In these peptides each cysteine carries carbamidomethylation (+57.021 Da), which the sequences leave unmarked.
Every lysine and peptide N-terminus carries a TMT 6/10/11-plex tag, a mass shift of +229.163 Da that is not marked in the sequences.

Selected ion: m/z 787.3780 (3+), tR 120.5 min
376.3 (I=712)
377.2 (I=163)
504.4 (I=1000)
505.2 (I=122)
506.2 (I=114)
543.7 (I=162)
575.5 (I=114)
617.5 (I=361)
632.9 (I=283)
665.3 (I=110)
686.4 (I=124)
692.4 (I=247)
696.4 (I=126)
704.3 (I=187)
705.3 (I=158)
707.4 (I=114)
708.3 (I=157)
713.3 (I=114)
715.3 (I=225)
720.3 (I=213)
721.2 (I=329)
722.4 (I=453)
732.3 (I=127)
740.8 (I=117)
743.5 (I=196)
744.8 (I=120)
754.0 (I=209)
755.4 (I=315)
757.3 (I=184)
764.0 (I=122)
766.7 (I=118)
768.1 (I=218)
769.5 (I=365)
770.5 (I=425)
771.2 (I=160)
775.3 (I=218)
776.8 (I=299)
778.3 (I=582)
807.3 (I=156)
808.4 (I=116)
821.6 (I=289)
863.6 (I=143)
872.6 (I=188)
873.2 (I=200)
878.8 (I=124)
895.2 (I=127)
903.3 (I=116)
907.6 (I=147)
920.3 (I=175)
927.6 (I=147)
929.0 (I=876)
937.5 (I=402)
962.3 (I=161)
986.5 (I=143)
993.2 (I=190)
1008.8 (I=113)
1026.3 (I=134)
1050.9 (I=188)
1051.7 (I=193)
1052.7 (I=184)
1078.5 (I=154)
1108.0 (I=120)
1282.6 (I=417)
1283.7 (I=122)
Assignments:
- y_1 +K, 376.3
- y_2 +Q, 504.4
- y_3 +I, 617.5
- y_7, 1078.5
- b_6, 937.5
- b_9 +DTE, 1282.6
- b_13++, 872.6
- b_14++ +I, 929.0
- b_15++ +Q, 993.2
- b_9-H2O++, 632.9
- y_1 isotope, 377.2
- y_2 isotope, 505.2
- b_9 isotope, 1283.7
Best candidate: ASFCLEDTECEGDIQK
Conf.: 0.99
Modifications: only the fixed ones
Mass error: +1.9 ppm
Explained intensity: 34%
Bond coverage: 5 of 15
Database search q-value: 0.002
Protein match: Lysyl oxidase homolog 2 (LOXL2, Q9Y4K0)
Position in protein: 654-669
Measured neutral mass: 2359.112 Da
Residues the ladder does not order: A1-E6, D7-E9, C10-D13

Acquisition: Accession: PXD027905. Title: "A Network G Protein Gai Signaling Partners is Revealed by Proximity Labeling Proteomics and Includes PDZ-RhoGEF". The sample analysed here came from Homo sapiens. Digestion enzyme: trypsin. Peptides were fragmented with CID and the spectra were recorded on Orbitrap Fusion. The fragment scans are low resolution (about ±0.5 m/z).